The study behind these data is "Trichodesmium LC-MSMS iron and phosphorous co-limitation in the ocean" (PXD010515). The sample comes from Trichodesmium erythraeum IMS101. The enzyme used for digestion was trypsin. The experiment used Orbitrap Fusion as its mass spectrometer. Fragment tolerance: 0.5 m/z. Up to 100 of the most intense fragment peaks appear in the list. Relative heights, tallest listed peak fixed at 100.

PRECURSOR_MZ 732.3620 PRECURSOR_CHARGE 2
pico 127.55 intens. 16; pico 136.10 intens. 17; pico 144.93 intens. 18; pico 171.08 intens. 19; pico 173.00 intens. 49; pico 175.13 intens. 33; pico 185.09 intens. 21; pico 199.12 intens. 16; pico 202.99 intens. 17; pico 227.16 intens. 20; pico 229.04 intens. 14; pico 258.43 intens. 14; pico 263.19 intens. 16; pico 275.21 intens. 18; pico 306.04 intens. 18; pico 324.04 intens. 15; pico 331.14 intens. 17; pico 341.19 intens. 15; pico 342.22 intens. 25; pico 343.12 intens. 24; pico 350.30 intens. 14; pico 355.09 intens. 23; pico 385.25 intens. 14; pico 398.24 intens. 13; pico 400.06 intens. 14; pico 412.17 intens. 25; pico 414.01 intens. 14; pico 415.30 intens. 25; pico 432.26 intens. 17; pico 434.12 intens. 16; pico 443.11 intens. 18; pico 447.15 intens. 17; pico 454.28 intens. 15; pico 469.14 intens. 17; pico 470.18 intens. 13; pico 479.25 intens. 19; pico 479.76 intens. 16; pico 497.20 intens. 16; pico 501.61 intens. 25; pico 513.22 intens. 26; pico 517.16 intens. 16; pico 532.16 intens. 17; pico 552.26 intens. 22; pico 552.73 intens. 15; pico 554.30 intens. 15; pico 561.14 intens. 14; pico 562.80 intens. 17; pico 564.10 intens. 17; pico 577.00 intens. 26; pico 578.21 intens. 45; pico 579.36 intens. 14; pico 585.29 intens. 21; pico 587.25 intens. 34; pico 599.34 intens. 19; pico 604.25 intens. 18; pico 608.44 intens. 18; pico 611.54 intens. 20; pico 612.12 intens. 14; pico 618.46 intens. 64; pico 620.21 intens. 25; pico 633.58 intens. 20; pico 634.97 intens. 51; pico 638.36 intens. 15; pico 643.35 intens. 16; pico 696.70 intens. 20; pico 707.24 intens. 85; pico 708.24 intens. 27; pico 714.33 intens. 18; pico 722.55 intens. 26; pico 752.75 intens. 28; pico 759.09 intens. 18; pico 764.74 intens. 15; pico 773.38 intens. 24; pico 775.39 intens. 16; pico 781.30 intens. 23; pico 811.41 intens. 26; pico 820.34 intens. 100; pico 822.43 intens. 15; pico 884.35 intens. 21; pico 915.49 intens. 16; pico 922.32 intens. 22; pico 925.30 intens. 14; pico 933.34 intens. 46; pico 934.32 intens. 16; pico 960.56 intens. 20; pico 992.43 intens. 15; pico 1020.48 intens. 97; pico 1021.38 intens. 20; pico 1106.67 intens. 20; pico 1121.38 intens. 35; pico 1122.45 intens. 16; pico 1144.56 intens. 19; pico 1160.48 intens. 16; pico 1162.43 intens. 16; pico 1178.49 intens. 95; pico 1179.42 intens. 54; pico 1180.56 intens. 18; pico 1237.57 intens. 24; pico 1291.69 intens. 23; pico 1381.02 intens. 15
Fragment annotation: y1+ +R 175.13, y4+ +ENC(+57.02) 578.21, y5+ +E 707.24, y6+ +I 820.34, y7+ +L 933.34, y8+ +S 1020.48, y9+ +T 1121.38, y10+ +G 1178.49, y11+ +I 1291.69, b2+ +TA 173.00, b4+ +IG 343.12, y10-H2O+ 1160.48, b6-H2O+ 513.22, y4-NH3+ or y9++ 561.14, y4+ isotope 579.36, y5+ isotope 708.24, y7+ isotope 934.32, y8+ isotope 1021.38, y9+ isotope 1122.45, y10+ isotope 1179.42
ID: TAIGTSLIEENC(+57.02)R
Match probability: 0.99
Modified residues: carbamidomethylation on C12; Molecular formula: C59H102N18O23S; Calculated mass: 1462.7086 Da; Precursor mass error: +0.6 ppm; Backbone bonds with an ion: 9 of 12; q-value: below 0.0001; From protein: Precorrin-6Y C5,15-methyltransferase (Decarboxylating) (Tery_0210, Q119X5); Protein positions: 310-322; Organism: Trichodesmium erythraeum